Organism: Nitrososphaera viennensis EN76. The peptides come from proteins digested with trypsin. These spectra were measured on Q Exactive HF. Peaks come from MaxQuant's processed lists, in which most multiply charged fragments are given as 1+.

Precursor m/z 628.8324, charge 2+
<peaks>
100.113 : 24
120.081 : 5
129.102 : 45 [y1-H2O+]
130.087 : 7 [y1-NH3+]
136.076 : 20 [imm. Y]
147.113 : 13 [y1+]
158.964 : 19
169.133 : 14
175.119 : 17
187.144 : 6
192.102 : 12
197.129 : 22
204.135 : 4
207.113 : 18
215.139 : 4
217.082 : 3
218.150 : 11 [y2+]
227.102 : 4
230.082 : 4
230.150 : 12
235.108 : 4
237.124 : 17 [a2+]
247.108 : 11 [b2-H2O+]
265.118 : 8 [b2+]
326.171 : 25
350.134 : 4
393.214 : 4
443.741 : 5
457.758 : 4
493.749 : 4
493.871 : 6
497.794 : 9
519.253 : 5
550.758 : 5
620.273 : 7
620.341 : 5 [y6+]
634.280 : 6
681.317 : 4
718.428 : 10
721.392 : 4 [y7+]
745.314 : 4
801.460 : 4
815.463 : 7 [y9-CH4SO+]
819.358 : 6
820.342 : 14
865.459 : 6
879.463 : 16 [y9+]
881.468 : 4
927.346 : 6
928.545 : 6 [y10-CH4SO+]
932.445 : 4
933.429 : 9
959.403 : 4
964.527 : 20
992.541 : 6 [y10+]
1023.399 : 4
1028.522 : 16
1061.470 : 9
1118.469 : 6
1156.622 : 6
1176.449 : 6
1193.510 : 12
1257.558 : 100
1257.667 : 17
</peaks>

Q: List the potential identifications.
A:
- YTLGTTGM(+15.99)VVAK [99%]